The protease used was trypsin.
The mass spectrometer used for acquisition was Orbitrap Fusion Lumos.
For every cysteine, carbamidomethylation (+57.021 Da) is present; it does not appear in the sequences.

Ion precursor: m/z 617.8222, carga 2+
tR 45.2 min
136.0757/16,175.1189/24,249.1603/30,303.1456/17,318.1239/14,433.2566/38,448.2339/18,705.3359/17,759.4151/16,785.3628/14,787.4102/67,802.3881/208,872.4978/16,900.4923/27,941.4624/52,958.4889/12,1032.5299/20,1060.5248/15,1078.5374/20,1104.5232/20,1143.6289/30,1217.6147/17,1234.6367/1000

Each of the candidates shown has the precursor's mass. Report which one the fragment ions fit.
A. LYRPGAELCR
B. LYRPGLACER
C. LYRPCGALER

A, namely LYRPGAELCR.

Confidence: confident, 99%
Marked peaks:
- 1234.6367: prec
- 802.3881: y7
- 787.4102: b7
- 941.4624: y8-NH3
- 433.2566: b3
- 249.1603: a2
- 900.4923: b8
- 175.1189: y1
- 1032.5299: a9
- 1104.5232: y9-NH3
- 448.2339: y3
- 705.3359: y6
- 759.4151: a7
- 872.4978: a8
- 136.0757: Imm-Y
- 1060.5248: b9
- 318.1239: y2-NH3
- 785.3628: y7-NH3
- 958.4889: y8